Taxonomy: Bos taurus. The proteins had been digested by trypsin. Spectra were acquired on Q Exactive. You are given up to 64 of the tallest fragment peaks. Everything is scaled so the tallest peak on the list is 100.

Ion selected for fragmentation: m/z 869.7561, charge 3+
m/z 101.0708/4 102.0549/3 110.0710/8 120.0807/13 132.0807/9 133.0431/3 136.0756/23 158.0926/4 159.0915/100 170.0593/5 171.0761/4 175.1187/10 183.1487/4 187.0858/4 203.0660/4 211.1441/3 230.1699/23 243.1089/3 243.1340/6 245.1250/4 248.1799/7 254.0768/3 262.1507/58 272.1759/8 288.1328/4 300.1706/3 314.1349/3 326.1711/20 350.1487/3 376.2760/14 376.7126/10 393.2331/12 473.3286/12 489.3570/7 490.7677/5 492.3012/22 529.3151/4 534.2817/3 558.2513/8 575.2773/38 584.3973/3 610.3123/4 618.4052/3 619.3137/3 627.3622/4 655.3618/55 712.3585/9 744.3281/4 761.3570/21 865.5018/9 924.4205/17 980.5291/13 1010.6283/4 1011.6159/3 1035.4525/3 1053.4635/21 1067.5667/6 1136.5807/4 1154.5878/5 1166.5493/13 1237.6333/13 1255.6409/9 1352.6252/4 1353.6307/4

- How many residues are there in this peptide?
  The peptide has 19 residues.

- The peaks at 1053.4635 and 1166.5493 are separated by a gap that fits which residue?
  Taking the difference yields 113.0858, in agreement with leucine or isoleucine (L/I), residue mass 113.0841.

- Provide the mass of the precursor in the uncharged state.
  That works out to 2606.246 Da: (m/z − 1.00728) × 3.

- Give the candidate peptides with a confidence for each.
  [+229.1629]-YVYPLDSSTWIEYWPTDSR
ID confidence: almost certain

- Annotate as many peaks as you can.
  102.0549 immonium E, 136.0756 immonium Y, 158.0926 y1-17, 159.0915 immonium W, 175.1187 y1, 183.1487 int(PL-28), 203.0660 int(DS), 211.1441 int(PL), 230.1699 whole tag, 243.1340 int(IE), 245.1250 y2-17, 262.1507 y2, 272.1759 int(WI-28), 288.1328 int(TW), 300.1706 int(WI), 314.1349 int(PTD), 326.1711 int(PLD), 350.1487 int(YW), 393.2331 b1, 492.3012 b2, 558.2513 y5-17, 575.2773 y5, 655.3618 b3, 744.3281 y6-17, 761.3570 y6, 865.5018 b5, 924.4205 y7, 980.5291 b6, 1035.4525 y8-18, 1053.4635 y8, 1067.5667 b7, 1136.5807 b8-18, 1154.5878 b8, 1166.5493 y9, 1237.6333 b9-18, 1255.6409 b9, 1352.6252 y10, 1353.6307 y10 iso1

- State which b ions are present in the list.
  b1, b2, b3, b5, b6, b7, b8 and b9.

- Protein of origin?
  Complement component 5 (C5, A0A0F6QMJ3), residues 1633 to 1651.